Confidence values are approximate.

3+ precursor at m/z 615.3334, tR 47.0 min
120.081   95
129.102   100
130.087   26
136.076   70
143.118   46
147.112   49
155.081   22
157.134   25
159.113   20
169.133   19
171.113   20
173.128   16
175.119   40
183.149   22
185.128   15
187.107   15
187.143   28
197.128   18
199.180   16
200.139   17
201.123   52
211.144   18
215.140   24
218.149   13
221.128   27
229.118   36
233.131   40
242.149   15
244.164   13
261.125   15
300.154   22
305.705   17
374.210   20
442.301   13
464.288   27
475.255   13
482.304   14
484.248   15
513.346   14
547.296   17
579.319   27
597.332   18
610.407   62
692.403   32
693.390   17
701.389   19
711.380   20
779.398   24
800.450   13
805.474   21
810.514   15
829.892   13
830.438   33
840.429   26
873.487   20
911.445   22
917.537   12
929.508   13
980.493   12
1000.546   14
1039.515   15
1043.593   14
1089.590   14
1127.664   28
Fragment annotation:
ion	m/z
y1	147.11
y2	218.15
y3 2+	159.11
y4	464.29
y5	579.32
y6	692.40
y7	805.47
b5	484.25
b6	597.33
b7	711.38
b8	840.43
b9	911.45
b10	1039.52
y1-H2O	129.10
y1-NH3	130.09
y2-H2O	200.14
y2-NH3	201.12
immonium F	120.08
Likeliest peptide: KPGSNLNEAQIIDFVAK, secure
Mods: none
Molecular formula: C82H134N22O26
Theoretical neutral mass: 1842.9840 Da
Error: -3.0 ppm
Order not fixed by the main ion series: K1-N5
Likely interfering peptide: M[Oxidation]IITLQPGYSIPPLRK, charge 3, m/z 615.02; its peaks: b2 261.13, b3 374.21, b4 475.26, y4 513.35, y7 810.51

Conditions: Organism: Arabidopsis thaliana. The study examines how Rubisco large subunit (RbcL) in Arabidopsis is processed at its N-terminus by chloroplast aminopeptidases (MetAP1C, AMPP2) and the acetyltransferase GNAT7. It asks how disrupting this pathway affects Rubisco assembly, stimulation and stability. This dataset is a quantitative proteome analysis related to AMPP2. Protease: trypsin. Setup: Orbitrap Exploris 480, HCD.